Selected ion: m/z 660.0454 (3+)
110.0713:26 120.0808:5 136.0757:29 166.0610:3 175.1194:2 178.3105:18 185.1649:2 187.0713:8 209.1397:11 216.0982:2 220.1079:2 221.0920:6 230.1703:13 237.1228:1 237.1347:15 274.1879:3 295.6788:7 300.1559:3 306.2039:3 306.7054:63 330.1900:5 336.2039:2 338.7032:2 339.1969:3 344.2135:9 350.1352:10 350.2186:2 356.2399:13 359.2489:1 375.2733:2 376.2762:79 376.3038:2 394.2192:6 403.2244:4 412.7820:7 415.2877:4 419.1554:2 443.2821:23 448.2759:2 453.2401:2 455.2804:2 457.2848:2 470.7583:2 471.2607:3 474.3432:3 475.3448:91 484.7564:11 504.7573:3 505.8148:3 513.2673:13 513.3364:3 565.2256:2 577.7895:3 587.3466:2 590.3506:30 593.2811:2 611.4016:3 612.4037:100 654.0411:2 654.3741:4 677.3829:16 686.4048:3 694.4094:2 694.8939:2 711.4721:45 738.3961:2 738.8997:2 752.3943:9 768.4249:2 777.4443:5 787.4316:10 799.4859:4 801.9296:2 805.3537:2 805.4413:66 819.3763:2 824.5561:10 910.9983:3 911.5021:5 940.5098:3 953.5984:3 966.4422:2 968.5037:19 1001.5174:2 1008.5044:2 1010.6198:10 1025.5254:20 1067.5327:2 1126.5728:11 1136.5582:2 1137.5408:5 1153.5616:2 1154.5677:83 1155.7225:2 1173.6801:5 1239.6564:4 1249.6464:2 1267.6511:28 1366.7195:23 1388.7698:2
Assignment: [TMT6plex]-NVFSQYGEIVHVK[TMT6plex] - 99%
Modifications: a TMT 6/10/11-plex tag on the N-terminus and a TMT 6/10/11-plex tag on K13
Theoretical neutral mass: 1977.1089 Da
Precursor error: +2.7 ppm
Intensity explained: 86%
Bonds covered: 12 of 12
Neutral mass: 1977.114 Da
Assigned peaks:
612.4037  y3
475.3448  y2
1154.5677  b8
376.2762  y1
805.4413  b5
306.7054  y3++
711.4721  y4
590.3506  b3
136.0757  immonium Y
1267.6511  b9
110.0713  immonium H
443.2821  b2
1366.7195  b10
1025.5254  b7
968.5037  b6
677.3829  b4
237.1347  int(VH)
356.2399  y4++
230.1703  cleaved tag
209.1397  int(VH-CO)
1126.5728  a8
787.4316  b5-H2O
1010.6198  y7
824.5561  y5
350.1352  int(YGE)
344.2135  b1
752.3943  b11++
187.0713  int(GE)
412.7820  y5++
221.0920  int(YG)
777.4443  a5
1173.6801  y8
1137.5408  b8-NH3
120.0808  immonium F
654.3741  precursor-NH3+++
1239.6564  a9
415.2877  a2
505.8148  y7++
940.5098  a6
300.1559  int(GEI)
953.5984  y6
587.3466  y8++
216.0982  int(SQ)
801.9296  b12++
768.4249  y11++
336.2039  int(VHV)
350.2186  int(IVH)
654.0411  precursor-H2O+++
1136.5582  b8-H2O
1249.6464  b9-H2O
694.8939  y10++
1388.7698  y10
1008.5044  b7-NH3
359.2489  y1-NH3

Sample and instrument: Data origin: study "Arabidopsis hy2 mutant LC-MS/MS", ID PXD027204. The sample under study is from Arabidopsis thaliana. Sample conditions: strain: Col-4; material: seedlings; genotype: wild type; medium: half-strength Murashige and Skoog, 1% sucrose, agar; fraction: 5. The sample was digested using trypsin. Note that the data were acquired on Orbitrap Fusion Lumos with HCD fragmentation.